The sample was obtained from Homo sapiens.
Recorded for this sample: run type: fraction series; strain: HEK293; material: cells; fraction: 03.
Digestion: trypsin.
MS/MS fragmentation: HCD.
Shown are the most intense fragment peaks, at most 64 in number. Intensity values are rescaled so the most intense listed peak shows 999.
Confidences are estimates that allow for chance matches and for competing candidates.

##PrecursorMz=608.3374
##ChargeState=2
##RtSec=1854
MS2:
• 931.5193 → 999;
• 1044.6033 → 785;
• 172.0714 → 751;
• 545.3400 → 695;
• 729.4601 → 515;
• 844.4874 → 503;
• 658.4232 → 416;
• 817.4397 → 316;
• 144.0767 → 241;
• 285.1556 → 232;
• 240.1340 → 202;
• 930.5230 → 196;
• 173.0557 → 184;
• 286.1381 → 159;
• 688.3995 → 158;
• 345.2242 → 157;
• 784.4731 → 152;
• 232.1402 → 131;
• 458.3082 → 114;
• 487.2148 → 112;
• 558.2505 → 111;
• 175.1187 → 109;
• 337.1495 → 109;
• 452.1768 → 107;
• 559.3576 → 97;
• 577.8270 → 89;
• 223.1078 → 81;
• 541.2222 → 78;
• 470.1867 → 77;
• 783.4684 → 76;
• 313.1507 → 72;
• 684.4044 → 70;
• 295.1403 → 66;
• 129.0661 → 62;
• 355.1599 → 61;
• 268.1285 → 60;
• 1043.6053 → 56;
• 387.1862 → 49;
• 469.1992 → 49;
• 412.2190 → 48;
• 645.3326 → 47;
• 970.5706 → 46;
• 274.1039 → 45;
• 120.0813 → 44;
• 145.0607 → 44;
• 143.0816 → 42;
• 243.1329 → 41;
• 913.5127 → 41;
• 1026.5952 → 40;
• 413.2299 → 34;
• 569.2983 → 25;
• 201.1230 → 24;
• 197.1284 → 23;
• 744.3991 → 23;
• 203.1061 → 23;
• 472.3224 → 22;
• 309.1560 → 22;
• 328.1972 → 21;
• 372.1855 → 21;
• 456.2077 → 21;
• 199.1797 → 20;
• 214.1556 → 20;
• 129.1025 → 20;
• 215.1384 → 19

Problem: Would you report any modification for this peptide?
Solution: Yes, as follows: carbamylation on the N-terminus.

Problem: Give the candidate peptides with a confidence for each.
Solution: [+43.0058]-QLSDAISIIGR - 99%

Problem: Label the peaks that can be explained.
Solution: 144.0767: a1 | 172.0714: b1 | 175.1187: y1 | 201.1230: LS internal | 232.1402: y2 | 268.1285: b2-NH3 | 274.1039: SDA internal | 285.1556: b2 | 328.1972: y3-NH3 | 345.2242: y3 | 355.1599: b3-NH3 | 372.1855: b3 | 387.1862: LSDA internal | 458.3082: y4 | 469.1992: b4-H2O | 470.1867: b4-NH3 | 487.2148: b4 | 541.2222: b5-NH3 | 545.3400: y5 | 558.2505: b5 | 658.4232: y6 | 729.4601: y7 | 844.4874: y8 | 913.5127: y9-H2O | 931.5193: y9 | 1026.5952: y10-H2O | 1044.6033: y10